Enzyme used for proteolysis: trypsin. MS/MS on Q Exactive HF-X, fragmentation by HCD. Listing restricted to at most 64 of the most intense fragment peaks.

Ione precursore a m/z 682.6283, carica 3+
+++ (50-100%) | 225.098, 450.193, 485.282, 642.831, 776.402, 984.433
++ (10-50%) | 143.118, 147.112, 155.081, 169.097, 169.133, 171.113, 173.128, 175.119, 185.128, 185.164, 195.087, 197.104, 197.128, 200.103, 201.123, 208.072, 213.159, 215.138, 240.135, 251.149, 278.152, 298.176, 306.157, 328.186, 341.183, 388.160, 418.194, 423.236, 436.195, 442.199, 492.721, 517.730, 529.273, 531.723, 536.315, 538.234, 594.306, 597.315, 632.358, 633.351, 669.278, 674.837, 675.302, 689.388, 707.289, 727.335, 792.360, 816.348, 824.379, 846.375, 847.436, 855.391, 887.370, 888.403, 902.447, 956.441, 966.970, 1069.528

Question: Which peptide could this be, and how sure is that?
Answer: SHYLM[+15.9949]HNYPAFMMEMK, probability 0.99

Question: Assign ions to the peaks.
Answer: y1+ (147.112) | a2+ (197.104) | b2+ (225.098) | y2+ (278.152) | b3+ (388.160) | b7++ (450.193) | y8++ (492.721) | b8++ (531.723) | y4+ (538.234) | y5+ (669.278) | int PAFMME (707.289) | y6+ (816.348) | y8+ (984.433)

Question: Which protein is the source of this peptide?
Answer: Retrotransposon-derived protein PEG10 (PEG10, Q86TG7), residues 140 to 155.

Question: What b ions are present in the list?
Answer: b2, b3, b7 and b8.

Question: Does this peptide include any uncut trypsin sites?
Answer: No missed cleavages.